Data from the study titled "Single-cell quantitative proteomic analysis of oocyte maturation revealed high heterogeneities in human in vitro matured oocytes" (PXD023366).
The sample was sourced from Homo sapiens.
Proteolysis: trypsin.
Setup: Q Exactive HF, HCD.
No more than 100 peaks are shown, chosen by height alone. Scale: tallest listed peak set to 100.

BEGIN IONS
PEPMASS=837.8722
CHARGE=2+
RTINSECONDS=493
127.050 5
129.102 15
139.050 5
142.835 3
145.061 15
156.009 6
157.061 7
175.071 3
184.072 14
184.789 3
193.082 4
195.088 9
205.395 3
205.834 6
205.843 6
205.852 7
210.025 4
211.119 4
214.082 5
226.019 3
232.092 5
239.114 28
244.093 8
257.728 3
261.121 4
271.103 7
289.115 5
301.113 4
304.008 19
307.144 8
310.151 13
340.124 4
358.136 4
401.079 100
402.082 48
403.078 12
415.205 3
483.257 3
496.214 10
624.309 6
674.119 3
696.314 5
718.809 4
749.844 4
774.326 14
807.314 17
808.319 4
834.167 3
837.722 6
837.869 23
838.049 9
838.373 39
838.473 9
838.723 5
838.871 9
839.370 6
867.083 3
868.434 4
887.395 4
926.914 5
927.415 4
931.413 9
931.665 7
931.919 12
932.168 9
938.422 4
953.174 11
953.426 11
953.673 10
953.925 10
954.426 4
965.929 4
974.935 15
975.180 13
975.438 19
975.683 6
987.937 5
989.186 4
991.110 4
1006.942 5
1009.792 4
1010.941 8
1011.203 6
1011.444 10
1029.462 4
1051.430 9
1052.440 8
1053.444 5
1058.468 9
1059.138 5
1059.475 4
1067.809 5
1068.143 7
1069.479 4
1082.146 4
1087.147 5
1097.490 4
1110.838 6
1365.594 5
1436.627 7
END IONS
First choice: THAGEKPFPC(+57.02)NEC(+57.02)K (90%)
Modified residues: carbamidomethylation on C10 and carbamidomethylation on C13
Elemental formula: C70H107N21O23S2
Monoisotopic mass: 1673.7290 Da
Precursor mass error: +0.5 ppm
Intensity explained: 25%
Protein match: Zinc finger protein 840 (ZNF840P, A6NDX5)
Observed mass: 1673.730 Da
Peak identities: 129.102 y1-H2O; 211.119 a2; 239.114 b2; 307.144 y2; 310.151 b3; 496.214 b5; 624.309 b6; 718.809 y12++; 807.314 y6; 808.319 y6 13C; 837.869 precursor++; 838.373 precursor++ 13C; 838.871 precursor++ 13C2; 839.370 precursor++ 13C3; 868.434 b8; 1051.430 y8; 1052.440 y8 13C; 1053.444 y8 13C2; 1365.594 y11; 1436.627 y12